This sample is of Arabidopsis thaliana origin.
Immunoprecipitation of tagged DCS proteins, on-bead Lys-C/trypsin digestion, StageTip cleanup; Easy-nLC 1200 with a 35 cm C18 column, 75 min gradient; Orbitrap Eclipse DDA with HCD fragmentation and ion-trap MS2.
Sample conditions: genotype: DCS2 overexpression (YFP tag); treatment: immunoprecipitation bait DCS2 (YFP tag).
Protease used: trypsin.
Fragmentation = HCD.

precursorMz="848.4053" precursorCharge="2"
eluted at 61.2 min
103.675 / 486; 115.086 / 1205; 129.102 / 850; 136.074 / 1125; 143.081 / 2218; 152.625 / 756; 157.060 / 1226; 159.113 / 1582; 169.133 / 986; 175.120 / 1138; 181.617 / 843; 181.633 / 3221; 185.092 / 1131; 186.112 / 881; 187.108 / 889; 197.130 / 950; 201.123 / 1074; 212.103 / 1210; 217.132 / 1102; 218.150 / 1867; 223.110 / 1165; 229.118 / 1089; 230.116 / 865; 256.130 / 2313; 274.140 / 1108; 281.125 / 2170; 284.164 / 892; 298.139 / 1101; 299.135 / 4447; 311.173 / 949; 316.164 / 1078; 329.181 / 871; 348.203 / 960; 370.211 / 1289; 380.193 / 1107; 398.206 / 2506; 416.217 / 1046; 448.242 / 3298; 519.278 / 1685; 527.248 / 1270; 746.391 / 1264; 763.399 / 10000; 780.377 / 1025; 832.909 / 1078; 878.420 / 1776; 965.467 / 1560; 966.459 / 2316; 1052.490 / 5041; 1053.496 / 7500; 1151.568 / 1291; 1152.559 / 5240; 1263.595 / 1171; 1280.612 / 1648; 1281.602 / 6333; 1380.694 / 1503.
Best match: AASSVEVSSDPFATEAK [very high]
Modified residues: none | Precursor error: -2.3 ppm | Share of listed intensity explained: 52% | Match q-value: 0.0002 | Termini: one end was not made by the enzyme | Stretches of unproven order: S4-V5, P11-F12, T14-E15, A16-K17
Peak annotations:
| m/z | ion |
|---|---|
| 763.399 | y7 |
| 1052.490 | y10 |
| 299.135 | b4-H2O |
| 448.242 | y4 |
| 398.206 | b5-H2O |
| 256.130 | int SSV-H2O |
| 143.081 | b2 |
| 218.150 | y2 |
| 878.420 | y8 |
| 519.278 | y5 |
| 1280.612 | y12 |
| 159.113 | int SV-CO |
| 965.467 | y9 |
| 1151.568 | y11 |
| 527.248 | b6-H2O |
| 212.103 | b3-H2O |
| 115.086 | a2 |
| 1263.595 | y12-NH3 |
| 274.140 | int SSV |
| 229.118 | int VE |
| 316.164 | int PFA |
| 201.123 | y2-NH3 |
| 416.217 | b5 |
| 187.108 | int SV |
| 329.181 | y3-H2O |
| 230.116 | b3 |
| 129.102 | y1-H2O |